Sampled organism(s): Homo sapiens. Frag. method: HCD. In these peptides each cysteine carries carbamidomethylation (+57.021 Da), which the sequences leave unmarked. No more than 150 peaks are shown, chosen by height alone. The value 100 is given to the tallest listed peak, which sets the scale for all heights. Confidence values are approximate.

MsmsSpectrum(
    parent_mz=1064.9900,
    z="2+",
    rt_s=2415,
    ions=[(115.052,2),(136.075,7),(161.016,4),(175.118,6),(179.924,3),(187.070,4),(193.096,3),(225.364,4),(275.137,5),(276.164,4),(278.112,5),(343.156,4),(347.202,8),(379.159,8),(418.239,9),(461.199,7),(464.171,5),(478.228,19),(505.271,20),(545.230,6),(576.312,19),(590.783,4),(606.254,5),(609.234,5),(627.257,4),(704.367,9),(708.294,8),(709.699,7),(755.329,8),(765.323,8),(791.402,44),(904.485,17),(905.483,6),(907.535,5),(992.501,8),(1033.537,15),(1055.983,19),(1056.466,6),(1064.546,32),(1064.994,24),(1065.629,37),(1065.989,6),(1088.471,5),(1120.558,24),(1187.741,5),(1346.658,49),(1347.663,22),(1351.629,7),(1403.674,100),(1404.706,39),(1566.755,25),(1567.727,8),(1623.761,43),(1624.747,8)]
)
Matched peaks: 175.118 = y1 | 276.164 = y2 | 347.202 = y3 | 418.239 = y4 | 505.271 = y5 | 576.312 = y6 | 704.367 = y7 | 791.402 = y8 | 904.485 = y9 | 1033.537 = y10 | 1120.558 = y11 | 1346.658 = y13 | 1403.674 = y14 | 1566.755 = y15 | 1623.761 = y16 | 343.156 = b4 | 545.230 = b6-H2O | 708.294 = b7-H2O | 765.323 = b8-H2O | 1055.983 = prec-H2O 2+ | 1056.466 = prec-NH3 2+ | 1064.994 = prec 2+ | 187.070 = int. GE | 278.112 = int. GYG | 136.075 = immonium Y | 905.483 = y9 isotope | 1347.663 = y13 isotope
Candidate sequences:
- VGEGYGYGPESELSQASAATR - 99%
Modified residues: none | Precursor error: -2.6 ppm | Bond coverage: 16 of 20 | Source protein: RNA-binding protein 4B (RBM4B, Q9BQ04) | Position in protein: 316-336 | Taxon: Homo sapiens | Neutral mass: 2127.965 Da